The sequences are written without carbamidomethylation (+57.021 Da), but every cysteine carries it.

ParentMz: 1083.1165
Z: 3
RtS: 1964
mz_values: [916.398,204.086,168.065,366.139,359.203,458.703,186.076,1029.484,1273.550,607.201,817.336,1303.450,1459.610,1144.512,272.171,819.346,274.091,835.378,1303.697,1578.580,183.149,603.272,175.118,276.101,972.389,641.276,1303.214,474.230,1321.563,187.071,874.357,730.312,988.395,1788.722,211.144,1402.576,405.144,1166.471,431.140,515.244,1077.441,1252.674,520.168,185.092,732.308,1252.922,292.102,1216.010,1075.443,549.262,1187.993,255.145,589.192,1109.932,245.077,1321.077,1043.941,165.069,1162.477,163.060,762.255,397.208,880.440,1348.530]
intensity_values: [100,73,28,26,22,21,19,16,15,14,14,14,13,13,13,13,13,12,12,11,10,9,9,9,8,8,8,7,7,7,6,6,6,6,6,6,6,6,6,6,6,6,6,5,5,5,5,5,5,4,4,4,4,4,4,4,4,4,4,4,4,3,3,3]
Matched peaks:
y8 916.398
y3 359.203
y8(2+) 458.703
y9 1029.484
y11 1273.550
b5 607.201
b7 817.336
y13 1459.610
y10 1144.512
y2 272.171
y7 819.346
y15(2+) 835.378
b16 1578.580
int PL-CO 183.149
y5 603.272
y1 175.118
b2 276.101
int PLGEED 641.276
y4 474.230
int GE 187.071
b8 874.357
y13(2+) 730.312
b10 988.395
b18 1788.722
int PL 211.144
b3 405.144
int GEED 431.140
y9(2+) 515.244
precursor-NH3(3+) 1077.441
b4 520.168
int SP 185.092
y6 732.308
y24(2+) 1216.010
b11 1075.443
y2-NH3 255.145
b5-H2O 589.192
int ED 245.077
y26(2+) 1321.077
b12 1162.477
int PLGE 397.208
b14 1348.530
Likeliest peptide: M(ox)QEDSPLGGGSSGEDDPLGEEDLPSEEDSPR (0.99)
Formula: C129H199N35O61S; Theoretical neutral mass: 3246.3266 Da; Error: +0.3 ppm; Matched intensity: 63%; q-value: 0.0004; Stretches of unproven order: M1-Q2, P6-L7, G13-E14, P17-L18, G19-E20

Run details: The digest was prepared with trypsin. Fragmentation: HCD.